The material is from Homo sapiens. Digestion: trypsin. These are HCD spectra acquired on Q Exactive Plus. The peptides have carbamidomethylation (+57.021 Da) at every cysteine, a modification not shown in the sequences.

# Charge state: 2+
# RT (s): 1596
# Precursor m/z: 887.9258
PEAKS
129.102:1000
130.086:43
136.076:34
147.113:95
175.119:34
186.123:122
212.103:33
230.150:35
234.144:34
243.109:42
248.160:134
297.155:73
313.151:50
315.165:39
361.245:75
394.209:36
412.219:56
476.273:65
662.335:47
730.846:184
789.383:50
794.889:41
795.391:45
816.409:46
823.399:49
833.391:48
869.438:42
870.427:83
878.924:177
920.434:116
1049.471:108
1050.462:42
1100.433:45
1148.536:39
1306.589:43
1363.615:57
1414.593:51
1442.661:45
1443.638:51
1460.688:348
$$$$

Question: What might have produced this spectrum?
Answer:
#1 EGKPGGTVESGNGEDLTK (99%)

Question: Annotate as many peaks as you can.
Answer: y1 (147.113); y2 (248.160); y3 (361.245); y4 (476.273); y6 (662.335); y8 (833.391); y9 (920.434); y10 (1049.471); y11 (1148.536); y13 (1306.589); y14 (1363.615); y15 (1460.688); y15++ (730.846); y16++ (794.889); y17++ (823.399); b3 (315.165); b4 (412.219); b15 (1414.593); y1-H2O (129.102); y1-NH3 (130.086); y2-H2O (230.150); y15-H2O (1442.661); y15-NH3 (1443.638); b3-H2O (297.155); b4-H2O (394.209); parent-H2O++ (878.924); internal GK (186.123); internal PGG (212.103); internal PGGT (313.151); y16++ 13C (795.391)